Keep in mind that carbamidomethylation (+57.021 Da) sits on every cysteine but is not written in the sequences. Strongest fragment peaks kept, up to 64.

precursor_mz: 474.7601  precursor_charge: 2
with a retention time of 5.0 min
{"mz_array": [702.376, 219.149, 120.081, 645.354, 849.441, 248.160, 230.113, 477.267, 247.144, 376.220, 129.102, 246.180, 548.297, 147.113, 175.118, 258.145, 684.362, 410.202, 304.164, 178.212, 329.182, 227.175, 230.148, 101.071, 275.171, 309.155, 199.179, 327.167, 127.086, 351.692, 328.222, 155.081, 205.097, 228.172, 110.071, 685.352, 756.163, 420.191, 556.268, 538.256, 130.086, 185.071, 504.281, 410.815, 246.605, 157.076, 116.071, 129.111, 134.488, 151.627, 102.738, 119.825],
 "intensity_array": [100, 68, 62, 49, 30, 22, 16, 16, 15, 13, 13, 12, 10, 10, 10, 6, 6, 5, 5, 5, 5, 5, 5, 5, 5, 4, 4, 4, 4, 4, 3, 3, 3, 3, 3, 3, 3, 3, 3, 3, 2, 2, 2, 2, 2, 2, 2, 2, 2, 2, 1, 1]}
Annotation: 101.071 (Imm-Q); 120.081 (Imm-F); 127.086 (internal GP-CO); 129.102 (y1-H2O+); 130.086 (y1-NH3+); 147.113 (y1+); 155.081 (internal GP); 205.097 (internal FG); 219.149 (a2+); 230.113 (internal TQ); 247.144 (b2+); 258.145 (y2-NH3+); 275.171 (y2+); 304.164 (b3+); 327.167 (internal GPAT); 351.692 (y7++); 376.220 (y3+); 477.267 (y4+); 548.297 (y5+); 645.354 (y6+); 684.362 (y7-H2O+); 685.352 (y7-NH3+); 702.376 (y7+); 849.441 (y8+)
Interpretation: VFGPATTQK
How sure: 99%
Molecular formula: C43H69N11O13; Calculated mass: 947.5076 Da; Mass error: -2.1 ppm; Share of listed intensity explained: 79%; Bond coverage: 8 of 8; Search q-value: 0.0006; Order taken from the database: none

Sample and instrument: Digest: trypsin. Instrument for these spectra: Orbitrap Fusion Lumos.